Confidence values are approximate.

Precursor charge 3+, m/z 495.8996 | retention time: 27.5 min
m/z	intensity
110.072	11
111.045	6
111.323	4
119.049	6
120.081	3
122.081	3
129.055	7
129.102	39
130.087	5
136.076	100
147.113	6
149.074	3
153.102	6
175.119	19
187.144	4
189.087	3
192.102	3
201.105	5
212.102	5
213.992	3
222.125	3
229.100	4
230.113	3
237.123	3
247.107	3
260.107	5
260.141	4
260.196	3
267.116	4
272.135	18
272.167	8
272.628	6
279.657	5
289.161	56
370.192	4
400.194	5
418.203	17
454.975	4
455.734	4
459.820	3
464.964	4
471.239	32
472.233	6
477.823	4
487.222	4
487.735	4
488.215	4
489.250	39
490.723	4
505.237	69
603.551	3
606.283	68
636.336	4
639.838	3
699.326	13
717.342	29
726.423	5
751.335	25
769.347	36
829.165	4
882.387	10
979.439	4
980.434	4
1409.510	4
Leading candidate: KMQTPMYTSENR
Confidence: 99%
Close rivals: none
Molecular formula: C61H100N18O21S2
Explained intensity: 72%
Protein match: Factor associated with metabolism and energy (CCDC198, Q9NVL8)
Protein positions: 137-148
Protein's organism: Homo sapiens
Precursor neutral mass: 1484.677 Da
Peaks accounted for: 136.076 Imm-Y; 175.119 y1; 189.087 int. TS; 201.105 int. PM-CO; 212.102 int. QT-H2O; 229.100 int. PM; 230.113 int. QT; 260.107 int. MQ; 260.141 b2; 272.135 y2-NH3; 289.161 y2; 370.192 b3-H2O; 400.194 y3-H2O; 418.203 y3; 471.239 b4-H2O; 487.222 y4-H2O; 489.250 b4; 505.237 y4; 606.283 y5; 699.326 b6-H2O; 717.342 b6; 751.335 y6-H2O; 769.347 y6

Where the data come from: Sample species: Homo sapiens. Digestion protease: trypsin. Spectra were acquired by HCD fragmentation.